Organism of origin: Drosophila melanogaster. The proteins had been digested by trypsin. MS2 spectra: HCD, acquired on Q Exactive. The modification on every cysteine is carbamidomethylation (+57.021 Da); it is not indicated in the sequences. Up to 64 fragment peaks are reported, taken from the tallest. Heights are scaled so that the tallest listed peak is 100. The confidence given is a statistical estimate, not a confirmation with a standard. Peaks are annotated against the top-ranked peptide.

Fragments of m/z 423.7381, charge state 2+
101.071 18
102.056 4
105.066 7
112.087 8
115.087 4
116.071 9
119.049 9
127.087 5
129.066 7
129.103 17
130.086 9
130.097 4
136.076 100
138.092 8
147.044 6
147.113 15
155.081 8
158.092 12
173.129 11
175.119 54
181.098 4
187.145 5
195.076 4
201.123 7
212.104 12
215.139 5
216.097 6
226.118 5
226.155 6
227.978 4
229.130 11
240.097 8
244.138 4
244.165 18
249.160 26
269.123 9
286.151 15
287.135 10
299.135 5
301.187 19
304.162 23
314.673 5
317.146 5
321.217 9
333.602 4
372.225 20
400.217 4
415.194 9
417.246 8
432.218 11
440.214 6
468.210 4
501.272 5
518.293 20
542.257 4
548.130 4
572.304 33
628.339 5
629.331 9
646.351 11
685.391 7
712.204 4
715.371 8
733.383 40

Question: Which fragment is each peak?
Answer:
175.119 y1
733.383 y6
304.162 y2
518.293 y4
301.187 a3
101.071 Imm-Q
286.151 y2-H2O
158.092 y1-NH3
173.129 a2
646.351 y5
287.135 y2-NH3
629.331 y5-NH3
112.087 Imm-R-NH3
417.246 y3
715.371 y6-H2O
201.123 b2
501.272 y4-NH3
628.339 y5-H2O
299.135 internal SQT-H2O
317.146 internal SQT
314.673 y5-H2O^2+
102.056 Imm-E
400.217 y3-NH3

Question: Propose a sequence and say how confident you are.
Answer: ISQTLER (0.99)

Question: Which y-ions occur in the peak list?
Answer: y1, y2, y3, y4, y5 and y6.

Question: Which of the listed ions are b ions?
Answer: b2.

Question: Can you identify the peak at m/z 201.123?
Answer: The signal at m/z 201.123 corresponds to b2, namely the first 2 residues (IS), charge 1+.